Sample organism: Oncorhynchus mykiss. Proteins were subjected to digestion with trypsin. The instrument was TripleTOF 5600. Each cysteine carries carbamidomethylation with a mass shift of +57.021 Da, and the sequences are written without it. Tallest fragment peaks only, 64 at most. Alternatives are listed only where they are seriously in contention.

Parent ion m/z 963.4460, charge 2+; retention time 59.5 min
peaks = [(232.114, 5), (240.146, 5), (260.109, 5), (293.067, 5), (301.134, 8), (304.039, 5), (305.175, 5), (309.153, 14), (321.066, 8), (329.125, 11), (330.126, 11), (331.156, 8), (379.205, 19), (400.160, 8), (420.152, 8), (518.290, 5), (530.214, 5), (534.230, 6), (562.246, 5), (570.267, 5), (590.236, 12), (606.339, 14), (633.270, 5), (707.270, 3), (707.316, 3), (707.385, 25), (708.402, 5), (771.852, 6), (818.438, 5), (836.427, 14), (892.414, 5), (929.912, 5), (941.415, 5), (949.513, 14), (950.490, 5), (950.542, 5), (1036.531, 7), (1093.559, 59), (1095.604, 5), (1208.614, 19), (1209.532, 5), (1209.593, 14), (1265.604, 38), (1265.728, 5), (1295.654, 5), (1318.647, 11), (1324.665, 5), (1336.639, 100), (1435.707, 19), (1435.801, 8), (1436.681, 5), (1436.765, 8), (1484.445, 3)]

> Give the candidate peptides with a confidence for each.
{"GLCCVAGDGSIETNIGFR": "99%"}

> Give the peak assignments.
321.066 internal-CC
379.205 y3
562.246 a5
590.236 b5
606.339 y5
707.385 y6
836.427 y7
949.513 y8
1036.531 y9
1093.559 y10
1208.614 y11
1265.604 y12
1318.647 y13-H2O
1336.639 y13
1435.707 y14

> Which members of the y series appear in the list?
y3, y5, y6, y7, y8, y9, y10, y11, y12, y13 and y14.

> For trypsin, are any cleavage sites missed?
Missed cleavages: none.

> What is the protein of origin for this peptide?
Collagen type VI alpha 6 chain (A0A8C7NLH4), residues 1162 to 1179; number of other genes with the same peptide: 5.

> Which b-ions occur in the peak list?
b5.